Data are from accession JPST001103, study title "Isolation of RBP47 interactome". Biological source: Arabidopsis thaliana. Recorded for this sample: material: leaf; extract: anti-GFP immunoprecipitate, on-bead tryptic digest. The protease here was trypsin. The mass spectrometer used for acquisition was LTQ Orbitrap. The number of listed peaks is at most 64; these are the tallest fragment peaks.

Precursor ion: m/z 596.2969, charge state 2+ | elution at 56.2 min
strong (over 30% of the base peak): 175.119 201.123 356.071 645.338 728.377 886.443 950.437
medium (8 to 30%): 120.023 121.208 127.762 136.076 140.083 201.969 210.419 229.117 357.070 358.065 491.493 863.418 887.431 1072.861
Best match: AAVSAM[Oxidation]PELMR
Assignment confidence: 0.99
Elemental formula: C49H86N14O16S2
Monoisotopic mass: 1190.5788 Da
Precursor error: +0.4 ppm
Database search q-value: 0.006
Stretches of unproven order: A1-V3, A5-M6, P7-L9
Annotation: 645.338 -> y5, 950.437 -> y8, 886.443 -> b9, 175.119 -> y1, 728.377 -> y6-CH4SO, 863.418 -> y7